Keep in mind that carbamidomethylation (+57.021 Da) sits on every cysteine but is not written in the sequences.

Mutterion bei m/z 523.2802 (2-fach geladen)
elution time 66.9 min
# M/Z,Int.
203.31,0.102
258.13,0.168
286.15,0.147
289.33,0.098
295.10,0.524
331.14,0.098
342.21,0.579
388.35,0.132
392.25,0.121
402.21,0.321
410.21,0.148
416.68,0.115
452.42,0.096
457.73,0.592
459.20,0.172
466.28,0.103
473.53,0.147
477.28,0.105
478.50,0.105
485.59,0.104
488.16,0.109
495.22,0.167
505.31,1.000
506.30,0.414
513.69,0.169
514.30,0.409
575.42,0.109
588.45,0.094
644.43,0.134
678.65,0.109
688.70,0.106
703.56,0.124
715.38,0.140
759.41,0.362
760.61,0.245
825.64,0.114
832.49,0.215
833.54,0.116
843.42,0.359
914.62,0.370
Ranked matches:
1. IASVSDAAQAL (0.99)
Modifications: none
Molecular formula: C44H76N12O17
Calculated mass: 1044.5451 Da
Explained intensity: 25%
Bonds covered: 6 of 10
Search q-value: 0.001
Protein: Protease DO family protein (MXAN_0934, Q1DDS8)
Protein positions: 459-469
Organism: Myxococcus xanthus
Precursor neutral mass: 1044.546 Da
Cleavage: one end was not made by the enzyme
Residues whose order the peaks leave open: I1-S5
Annotation: y2 = 203.31, y3 = 331.14, y4 = 402.21, y5 = 473.53, precursor-18^2+ = 514.30, y6 = 588.45, b7 = 644.43, b8 = 715.38, b9 = 843.42, b10 = 914.62

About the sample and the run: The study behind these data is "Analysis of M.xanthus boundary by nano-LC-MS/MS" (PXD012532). Sample: Myxococcus xanthus DK 1622. The sample: strain: DK1622; material: colony cells from interaction zone; medium: CTT agar (1.5%); pairing: wild type with wild type (non-boundary); genotype: wild type. The digesting enzyme was trypsin. Measured on LTQ Orbitrap Velos (CID). MS2 resolution: low (0.5 m/z tolerance).